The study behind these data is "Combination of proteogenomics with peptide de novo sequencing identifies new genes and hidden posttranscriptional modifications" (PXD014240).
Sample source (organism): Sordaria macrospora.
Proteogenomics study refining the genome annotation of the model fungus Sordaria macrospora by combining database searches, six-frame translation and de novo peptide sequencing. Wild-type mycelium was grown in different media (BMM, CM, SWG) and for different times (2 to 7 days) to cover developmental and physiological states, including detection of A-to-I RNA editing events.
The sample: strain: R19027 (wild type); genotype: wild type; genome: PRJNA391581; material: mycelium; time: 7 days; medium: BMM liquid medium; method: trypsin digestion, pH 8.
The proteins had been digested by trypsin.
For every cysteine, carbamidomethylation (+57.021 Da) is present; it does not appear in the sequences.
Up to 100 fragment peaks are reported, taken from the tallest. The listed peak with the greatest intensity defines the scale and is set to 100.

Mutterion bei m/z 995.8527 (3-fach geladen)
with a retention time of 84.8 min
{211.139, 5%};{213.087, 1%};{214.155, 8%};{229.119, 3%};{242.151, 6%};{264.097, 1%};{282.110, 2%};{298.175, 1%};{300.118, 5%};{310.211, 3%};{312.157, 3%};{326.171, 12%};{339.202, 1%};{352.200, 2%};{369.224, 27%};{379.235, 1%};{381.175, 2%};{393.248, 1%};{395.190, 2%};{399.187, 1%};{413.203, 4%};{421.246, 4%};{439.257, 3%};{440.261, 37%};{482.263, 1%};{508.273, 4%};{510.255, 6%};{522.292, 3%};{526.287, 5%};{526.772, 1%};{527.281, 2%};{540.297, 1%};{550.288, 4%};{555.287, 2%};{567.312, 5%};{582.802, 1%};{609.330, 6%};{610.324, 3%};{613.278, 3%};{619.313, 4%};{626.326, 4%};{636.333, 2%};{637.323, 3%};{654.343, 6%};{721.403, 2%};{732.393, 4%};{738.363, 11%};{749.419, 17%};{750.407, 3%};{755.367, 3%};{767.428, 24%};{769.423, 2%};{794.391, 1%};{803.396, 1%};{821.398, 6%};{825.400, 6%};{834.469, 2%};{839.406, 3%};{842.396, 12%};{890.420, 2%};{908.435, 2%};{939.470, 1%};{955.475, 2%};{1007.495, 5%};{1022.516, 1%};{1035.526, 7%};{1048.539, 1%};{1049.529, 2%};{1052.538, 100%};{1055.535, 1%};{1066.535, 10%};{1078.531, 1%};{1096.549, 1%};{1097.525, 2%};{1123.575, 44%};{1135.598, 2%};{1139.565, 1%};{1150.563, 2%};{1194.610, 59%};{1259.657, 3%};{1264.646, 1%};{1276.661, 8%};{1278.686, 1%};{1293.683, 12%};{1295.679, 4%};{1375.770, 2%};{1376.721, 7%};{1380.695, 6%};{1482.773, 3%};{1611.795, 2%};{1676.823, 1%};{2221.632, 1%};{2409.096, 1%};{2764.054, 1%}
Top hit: QLPVESLPSDPIVETSVAAPISEADAPPR (near certain)
Modified residues: none; Calculated monoisotopic mass: 2984.5342 Da; Backbone bonds with an ion: 19 of 28; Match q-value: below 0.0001; Taxon: Sordaria macrospora; Order not shown by the fragments: Q1-L2, V4-E5, P8-D10, P11-I12, V13-T15, P27-R29
Peak annotations: 213.087 int. DP; 214.155 a2; 229.119 int. VE; 242.151 b2; 282.110 int. PSD-H2O; 298.175 int. SLP; 300.118 int. PSD; 310.211 int. LPV; 326.171 int. PVE; 339.202 b3; 352.200 y3-NH3; 369.224 y3; 381.175 int. DAPP; 413.203 int. PVES; 421.246 b4-NH3; 439.257 int. LPVE; 440.261 y4; 510.255 int. PSDPI; 526.287 int. PVESL; 526.772 y10^2+; 550.288 b5-NH3; 555.287 y5; 567.312 b5; 613.278 int. PISEAD; 626.326 y6; 636.333 b6-H2O; 637.323 b6-NH3; 654.343 b6; 749.419 b7-H2O; 750.407 b7-NH3; 755.367 y7; 767.428 b7; 842.396 y8; 955.475 y9; 1048.539 b10-H2O; 1049.529 b10-NH3; 1052.538 y10; 1066.535 b10; 1123.575 y11; 1194.610 y12; 1259.657 b12-NH3; 1276.661 b12; 1293.683 y13; 1380.695 y14